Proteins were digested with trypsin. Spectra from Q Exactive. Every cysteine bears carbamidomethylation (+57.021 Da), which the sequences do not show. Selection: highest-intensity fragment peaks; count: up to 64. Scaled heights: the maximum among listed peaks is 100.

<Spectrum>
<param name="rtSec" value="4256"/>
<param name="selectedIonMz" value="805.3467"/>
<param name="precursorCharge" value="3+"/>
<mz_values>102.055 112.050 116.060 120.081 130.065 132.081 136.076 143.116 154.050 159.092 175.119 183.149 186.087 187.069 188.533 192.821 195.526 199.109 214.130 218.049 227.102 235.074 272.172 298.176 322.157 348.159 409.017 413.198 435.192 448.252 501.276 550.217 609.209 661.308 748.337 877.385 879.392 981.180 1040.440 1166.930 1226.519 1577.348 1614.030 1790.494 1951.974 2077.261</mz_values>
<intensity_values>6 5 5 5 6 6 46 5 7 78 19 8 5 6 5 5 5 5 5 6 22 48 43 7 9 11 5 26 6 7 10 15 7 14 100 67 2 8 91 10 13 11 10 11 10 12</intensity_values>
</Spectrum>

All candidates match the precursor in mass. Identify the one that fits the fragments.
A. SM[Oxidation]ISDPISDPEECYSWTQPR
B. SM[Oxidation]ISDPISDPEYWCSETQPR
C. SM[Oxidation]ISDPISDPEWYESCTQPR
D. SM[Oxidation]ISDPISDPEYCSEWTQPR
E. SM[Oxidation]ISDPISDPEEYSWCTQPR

Choice C (SM[Oxidation]ISDPISDPEWYESCTQPR).

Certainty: 0.99
Matched peaks:
175.119  y1+
272.172  y2+
501.276  y4+
661.308  y5+
748.337  y6+
877.385  y7+
1040.440  y8+
1226.519  y9+
235.074  b2+
348.159  b3+
435.192  b4+
550.217  b5+
322.157  y5-H2O++
199.109  internal-PE-CO
227.102  internal-PE
298.176  internal-PIS
102.055  imm. E
136.076  imm. Y
159.092  imm. W